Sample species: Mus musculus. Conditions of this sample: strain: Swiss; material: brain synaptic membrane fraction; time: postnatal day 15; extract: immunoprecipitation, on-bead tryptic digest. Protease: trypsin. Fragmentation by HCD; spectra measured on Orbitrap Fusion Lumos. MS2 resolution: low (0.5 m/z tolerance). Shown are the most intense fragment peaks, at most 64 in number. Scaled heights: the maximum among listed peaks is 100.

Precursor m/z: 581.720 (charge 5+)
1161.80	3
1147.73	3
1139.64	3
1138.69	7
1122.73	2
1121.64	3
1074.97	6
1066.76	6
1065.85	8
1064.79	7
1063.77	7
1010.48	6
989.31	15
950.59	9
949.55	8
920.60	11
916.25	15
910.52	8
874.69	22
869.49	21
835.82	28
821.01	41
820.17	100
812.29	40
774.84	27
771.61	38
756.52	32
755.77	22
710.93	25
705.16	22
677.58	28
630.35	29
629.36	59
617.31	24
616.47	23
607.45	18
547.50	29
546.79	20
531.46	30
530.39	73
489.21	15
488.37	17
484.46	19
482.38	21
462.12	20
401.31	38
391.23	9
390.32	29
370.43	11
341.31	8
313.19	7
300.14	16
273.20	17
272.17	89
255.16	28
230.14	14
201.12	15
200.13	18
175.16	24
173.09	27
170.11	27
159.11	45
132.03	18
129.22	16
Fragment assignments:
  175.16 y1 +R
  401.31 y3 +II
  530.39 y4 +E
  629.36 y5 +V
  771.61 y13++
  820.17 y14++ +P
  1063.77 y19++
  869.49 y24+++
  300.14 b2 +WI
  390.32 b7++
  1010.48 b10 +SSG
  1121.64 b11-NH3
  272.17 a2
  835.82 y23+++ or b23+++
  159.11 Imm-W
  531.46 y4 13C
  630.35 y5 13C
  1122.73 b11-NH3 13C
Best hit: WITALGHSSGKQPPDRTTLTQVEIIR
Probability: 0.99
Other candidates: none
Modified residues: none
Theoretical neutral mass: 2903.5617 Da
Intensity explained: 45%
Protein: Rho guanine nucleotide exchange factor 26 (Arhgef26, D3YYY8)
Position in protein: 771-796
Species: Mus musculus
Precursor neutral mass: 2903.564 Da
Order not shown by the fragments: W1-I2, T3-H7, S8-G10, K11-Q12, P14-Q21